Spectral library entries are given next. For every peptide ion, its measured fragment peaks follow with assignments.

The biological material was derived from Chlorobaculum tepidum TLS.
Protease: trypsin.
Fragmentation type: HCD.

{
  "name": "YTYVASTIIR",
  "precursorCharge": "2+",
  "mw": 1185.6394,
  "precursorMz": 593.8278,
  "moz": [192.102, 199.107, 202.086, 211.144, 219.113, 227.103, 230.081, 235.144, 237.123, 244.166, 247.108, 263.139, 265.118, 271.177, 285.010, 319.133, 355.070, 383.654, 384.155, 401.288, 410.172, 419.172, 428.182, 441.213, 502.335, 589.367, 642.394, 643.341, 660.404, 759.472, 771.436, 828.518, 837.335, 874.433, 875.439, 881.416, 922.535, 940.442, 1023.582, 1033.565],
  "h": [31, 3, 4, 3, 3, 3, 4, 22, 44, 4, 21, 7, 27, 6, 4, 3, 5, 3, 3, 3, 21, 4, 4, 7, 6, 31, 4, 10, 100, 65, 4, 3, 5, 3, 3, 4, 88, 3, 20, 5],
  "annotation": ["", "", "", "", "", "", "", "int(YV-28)", "a2", "", "b2-18", "int(YV)", "b2", "y2-17", "", "", "", "", "", "y3", "b3-18", "", "b3", "", "y4", "y5", "y6-18", "", "y6", "y7", "", "", "", "", "", "", "y8", "", "y9", ""]
}
Probability correct: 0.99

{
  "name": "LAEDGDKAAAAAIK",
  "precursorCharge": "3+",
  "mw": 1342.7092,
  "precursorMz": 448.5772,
  "moz": [185.128, 201.087, 226.119, 240.134, 248.160, 259.074, 260.197, 285.155, 331.234, 356.194, 360.029, 361.026, 362.026, 372.243, 458.266, 473.308, 474.256, 484.288, 515.780, 544.346, 571.296, 580.302, 598.246, 615.383, 615.820, 616.257, 669.283, 687.294, 711.331, 740.322, 743.478, 758.331, 771.364, 782.365, 811.356, 829.369, 882.400, 900.406, 971.440, 1030.553],
  "h": [88, 36, 20, 19, 24, 18, 52, 50, 33, 26, 36, 56, 94, 18, 49, 24, 18, 22, 51, 58, 41, 36, 23, 78, 100, 22, 33, 42, 29, 22, 30, 26, 29, 22, 18, 56, 22, 55, 59, 31],
  "annotation": ["b2", "int(AE)", "", "", "", "", "y2", "int(AAAA)", "y3", "", "", "", "", "y8^2", "y10^2", "y5", "", "", "y11^2", "y6", "y12-18^2", "y12^2", "", "y7", "y13^2", "", "", "", "b7-18", "", "y8", "", "", "b8-18", "", "", "", "", "", "y11"]
}
Probability correct: 0.99

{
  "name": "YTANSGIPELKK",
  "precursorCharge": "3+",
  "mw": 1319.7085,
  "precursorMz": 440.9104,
  "moz": [183.149, 186.087, 192.101, 199.107, 199.180, 202.082, 227.102, 227.175, 237.123, 242.186, 247.107, 257.197, 259.103, 260.113, 265.118, 273.120, 275.207, 298.691, 307.697, 313.114, 340.186, 371.228, 388.292, 428.251, 462.198, 468.280, 484.215, 486.292, 499.323, 517.334, 525.303, 559.216, 576.242, 577.225, 594.252, 614.387, 636.342, 654.344, 784.494, 871.524],
  "h": [9, 9, 26, 15, 25, 9, 59, 6, 19, 27, 8, 7, 9, 9, 10, 6, 19, 6, 35, 7, 31, 6, 21, 5, 6, 13, 8, 9, 10, 16, 26, 8, 12, 8, 6, 100, 6, 7, 6, 12],
  "annotation": ["", "int(AN)", "", "int(PE-28)", "", "int(NS)", "int(PE)", "", "a2", "int(LK)", "b2-18", "y2-18", "int(NSG)", "", "b2", "int(ANS)", "y2", "y5-18^2", "y5^2", "", "int(IPE)", "int(ELK)", "y3", "", "", "int(PELK)", "", "", "y4-18", "y4", "", "", "b6-18", "b6-17", "b6", "y5", "", "", "y7", "y8"]
}
Probability correct: 0.99

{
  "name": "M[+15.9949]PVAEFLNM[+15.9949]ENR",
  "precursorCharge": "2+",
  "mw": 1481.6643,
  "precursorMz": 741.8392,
  "moz": [181.097, 213.087, 245.095, 255.145, 258.145, 262.155, 272.171, 278.150, 280.165, 282.181, 289.162, 300.192, 343.233, 344.164, 353.219, 354.214, 357.213, 371.229, 429.245, 442.302, 452.287, 470.297, 516.278, 615.283, 677.840, 679.283, 709.839, 711.449, 723.452, 728.368, 792.369, 875.436, 939.435, 974.455, 1004.479, 1068.478, 1075.517, 1139.515, 1174.587, 1271.635],
  "h": [28, 13, 23, 100, 20, 16, 77, 13, 33, 22, 18, 25, 14, 27, 18, 17, 36, 80, 47, 15, 16, 27, 39, 15, 46, 18, 20, 13, 42, 21, 15, 41, 29, 15, 40, 19, 87, 51, 21, 18],
  "annotation": ["b2-64", "", "b2", "", "", "", "", "", "b3-64", "", "y2", "", "", "b3", "", "", "", "", "", "", "", "", "", "y5-64", "", "y5", "p-64^2", "", "", "y6-64", "y6", "y7-64", "y7", "", "y8-64", "y8", "y9-64", "y9", "y10-64", "y11-64"]
}
Probability correct: 0.99

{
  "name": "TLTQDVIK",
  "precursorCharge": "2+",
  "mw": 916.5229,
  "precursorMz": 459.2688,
  "moz": [187.144, 191.118, 201.123, 215.139, 219.113, 230.113, 231.113, 258.145, 259.108, 260.197, 276.155, 316.130, 343.161, 345.140, 347.192, 351.203, 359.266, 416.214, 444.208, 474.292, 524.338, 531.312, 541.345, 542.349, 551.282, 585.323, 602.350, 612.419, 613.421, 634.319, 641.416, 659.371, 698.318, 703.397, 705.355, 713.382, 717.425, 742.463, 754.354, 770.457],
  "h": [100, 11, 4, 14, 3, 8, 7, 9, 6, 9, 6, 3, 4, 23, 5, 5, 5, 8, 16, 8, 4, 5, 4, 6, 4, 4, 8, 5, 9, 8, 7, 4, 4, 46, 5, 3, 3, 6, 4, 8],
  "annotation": ["a2", "", "", "b2", "", "int(TQ)", "", "", "", "y2", "", "", "int(QDV)", "int(TQD)", "", "", "y3", "", "int(TQDV)", "y4", "", "", "", "", "", "y5-17", "y5", "", "", "", "", "", "", "y6", "", "", "", "", "", ""]
}
Probability correct: 0.99